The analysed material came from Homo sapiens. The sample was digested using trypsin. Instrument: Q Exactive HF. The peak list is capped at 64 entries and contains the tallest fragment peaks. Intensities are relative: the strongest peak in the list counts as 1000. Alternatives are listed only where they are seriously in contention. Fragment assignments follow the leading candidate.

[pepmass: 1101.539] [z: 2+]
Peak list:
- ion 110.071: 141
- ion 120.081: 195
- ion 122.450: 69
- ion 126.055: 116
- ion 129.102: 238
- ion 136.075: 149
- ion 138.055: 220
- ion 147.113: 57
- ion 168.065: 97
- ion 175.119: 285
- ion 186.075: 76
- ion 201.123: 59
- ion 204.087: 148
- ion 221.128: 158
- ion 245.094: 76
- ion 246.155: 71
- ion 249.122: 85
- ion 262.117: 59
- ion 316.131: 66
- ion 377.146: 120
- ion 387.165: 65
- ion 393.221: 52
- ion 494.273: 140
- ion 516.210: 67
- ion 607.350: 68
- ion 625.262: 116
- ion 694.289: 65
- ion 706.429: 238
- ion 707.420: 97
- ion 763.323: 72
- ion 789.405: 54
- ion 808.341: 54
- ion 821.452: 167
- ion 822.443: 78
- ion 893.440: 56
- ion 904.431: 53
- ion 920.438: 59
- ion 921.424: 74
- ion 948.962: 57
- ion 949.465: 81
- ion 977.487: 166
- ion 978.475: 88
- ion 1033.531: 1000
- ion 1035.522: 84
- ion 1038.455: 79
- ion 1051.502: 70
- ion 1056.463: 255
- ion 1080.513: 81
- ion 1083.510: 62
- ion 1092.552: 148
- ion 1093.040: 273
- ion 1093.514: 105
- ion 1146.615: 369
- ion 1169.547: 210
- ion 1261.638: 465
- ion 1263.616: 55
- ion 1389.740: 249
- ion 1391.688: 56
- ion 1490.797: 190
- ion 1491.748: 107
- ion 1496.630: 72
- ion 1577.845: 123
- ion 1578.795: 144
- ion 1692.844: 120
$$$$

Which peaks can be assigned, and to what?
imm. F (120.081) | y1 (175.119) | a2 (221.128) | y2 (246.155) | b2 (249.122) | internal FGG (262.117) | internal GGFD (377.146) | y3 (393.221) | y4 (494.273) | y5 (607.350) | b6 (625.262) | b7-H2O (694.289) | y6 (706.429) | y14 2+ (789.405) | y7 (821.452) | y17 2+ (948.962) | y17 2+ iso1 (949.465) | y18 2+ (977.487) | y9 (1033.531) | b10-H2O (1038.455) | b10 (1056.463) | precursor-H2O 2+ (1092.552) | precursor-NH3 2+ (1093.040) | y10 (1146.615) | b11 (1169.547) | y11 (1261.638) | y12 (1389.740) | y13 (1490.797) | b14 (1496.630) | y14 (1577.845) | y15 (1692.844)

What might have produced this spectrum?
TFGGFDSTKDLPDDVITFAR
Conf.: 0.99

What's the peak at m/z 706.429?
m/z: 706.429 | Ion: y6 | Description: the last 6 residues (VITFAR), charge 1+

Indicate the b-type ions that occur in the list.
b2, b6, b10, b11 and b14.

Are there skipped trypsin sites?
After K9; 1 in total.

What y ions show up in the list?
y1, y2, y3, y4, y5, y6, y7, y9, y10, y11, y12, y13, y14, y15, y17 and y18.